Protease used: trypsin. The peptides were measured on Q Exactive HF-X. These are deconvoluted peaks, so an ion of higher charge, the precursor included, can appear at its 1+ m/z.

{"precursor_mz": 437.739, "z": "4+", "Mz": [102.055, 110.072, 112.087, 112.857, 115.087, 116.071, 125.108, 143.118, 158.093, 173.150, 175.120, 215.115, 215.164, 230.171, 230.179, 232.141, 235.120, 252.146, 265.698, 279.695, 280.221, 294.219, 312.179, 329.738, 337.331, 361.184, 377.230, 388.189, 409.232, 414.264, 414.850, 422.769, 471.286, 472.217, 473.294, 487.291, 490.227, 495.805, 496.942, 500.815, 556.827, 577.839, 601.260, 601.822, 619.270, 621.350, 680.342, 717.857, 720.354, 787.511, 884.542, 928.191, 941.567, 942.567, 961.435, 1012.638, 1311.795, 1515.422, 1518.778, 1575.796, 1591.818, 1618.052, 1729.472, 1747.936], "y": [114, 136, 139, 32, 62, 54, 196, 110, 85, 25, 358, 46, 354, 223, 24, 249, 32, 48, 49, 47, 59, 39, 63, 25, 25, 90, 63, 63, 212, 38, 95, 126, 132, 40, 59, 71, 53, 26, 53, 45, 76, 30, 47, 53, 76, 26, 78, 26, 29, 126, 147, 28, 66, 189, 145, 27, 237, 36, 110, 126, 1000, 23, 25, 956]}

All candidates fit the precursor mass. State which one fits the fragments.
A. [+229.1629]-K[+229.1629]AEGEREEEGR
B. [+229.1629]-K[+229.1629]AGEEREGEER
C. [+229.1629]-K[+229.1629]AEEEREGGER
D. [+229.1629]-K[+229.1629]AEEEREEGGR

The answer is A. Series b and y, matched ions: 13 for A, 9 for B, 7 for C and 7 for D.

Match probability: 99%
Fragment assignments: imm. E = 102.06, imm. R-NH3 = 112.09, y1-NH3 = 158.09, y1 = 175.12, y2-NH3 = 215.12, tag ion = 230.17, y2 = 232.14, b1++ = 294.22, b2++ = 329.74, y3 = 361.18, b6+++ = 377.23, y6++ = 388.19, b4++ = 422.77, y4-H2O = 472.22, b5++ = 487.29, y4 = 490.23, b6-NH3++ = 556.83, y5-H2O = 601.26, y5 = 619.27, b7-NH3++ = 621.35, b3 = 787.51, y8 = 961.44, precursor = 1747.94